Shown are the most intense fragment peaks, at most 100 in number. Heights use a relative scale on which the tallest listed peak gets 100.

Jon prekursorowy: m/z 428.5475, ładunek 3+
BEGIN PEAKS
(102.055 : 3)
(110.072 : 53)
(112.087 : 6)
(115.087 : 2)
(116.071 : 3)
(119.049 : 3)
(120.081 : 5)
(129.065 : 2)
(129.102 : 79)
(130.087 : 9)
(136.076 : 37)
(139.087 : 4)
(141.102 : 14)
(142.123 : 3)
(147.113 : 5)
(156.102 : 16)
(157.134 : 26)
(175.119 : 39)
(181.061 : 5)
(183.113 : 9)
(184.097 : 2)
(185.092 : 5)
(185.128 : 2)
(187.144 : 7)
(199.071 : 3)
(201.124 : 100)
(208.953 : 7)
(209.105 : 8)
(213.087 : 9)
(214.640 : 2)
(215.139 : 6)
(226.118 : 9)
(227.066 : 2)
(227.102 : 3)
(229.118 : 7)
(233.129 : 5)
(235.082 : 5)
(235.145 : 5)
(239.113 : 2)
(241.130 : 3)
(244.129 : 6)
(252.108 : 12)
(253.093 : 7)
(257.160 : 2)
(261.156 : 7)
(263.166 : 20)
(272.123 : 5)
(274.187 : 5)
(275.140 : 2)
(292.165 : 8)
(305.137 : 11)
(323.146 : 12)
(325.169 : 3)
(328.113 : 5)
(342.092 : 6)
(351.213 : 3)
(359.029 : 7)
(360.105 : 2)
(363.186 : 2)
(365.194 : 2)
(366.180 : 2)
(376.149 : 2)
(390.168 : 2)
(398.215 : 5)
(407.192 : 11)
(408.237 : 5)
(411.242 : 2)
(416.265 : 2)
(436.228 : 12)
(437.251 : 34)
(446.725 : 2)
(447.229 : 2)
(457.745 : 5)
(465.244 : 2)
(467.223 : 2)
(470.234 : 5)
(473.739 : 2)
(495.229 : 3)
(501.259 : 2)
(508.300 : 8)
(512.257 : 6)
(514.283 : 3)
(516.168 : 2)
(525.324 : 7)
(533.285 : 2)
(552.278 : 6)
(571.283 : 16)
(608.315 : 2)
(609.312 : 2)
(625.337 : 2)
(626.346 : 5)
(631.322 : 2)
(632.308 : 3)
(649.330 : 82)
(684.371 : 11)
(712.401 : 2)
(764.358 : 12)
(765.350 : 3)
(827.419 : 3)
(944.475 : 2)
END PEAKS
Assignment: DIYKN[Deamidated]PDYVR
Probability correct: 0.65
Competing matches: DIYKDPDYVR - 0.30
The evidence is split between these peptides.
Assignments (best match):
112.087	immonium R-NH3
136.076	immonium Y
175.119	y1
201.124	a2
229.118	b2
257.160	y2-NH3
274.187	y2
325.169	y5++
328.113	internal N[Deamidated]PD
376.149	internal PDY
407.192	internal YKN[Deamidated]
437.251	y3
446.725	y7++
552.278	y4
631.322	y5-H2O
632.308	y5-NH3
649.330	y5
764.358	y6

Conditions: The sample analysed here came from Homo sapiens. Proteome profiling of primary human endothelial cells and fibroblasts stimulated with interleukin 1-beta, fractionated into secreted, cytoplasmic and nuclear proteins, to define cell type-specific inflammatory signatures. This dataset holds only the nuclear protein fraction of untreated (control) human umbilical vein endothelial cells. Sample conditions: strain: primary human umbilical vein endothelial cells (HUVEC); material: cells; extract: nuclear protein fraction; treatment: untreated control; method: Q Exactive, data-dependent label-free. Enzyme used for proteolysis: trypsin. The method of fragmentation was HCD.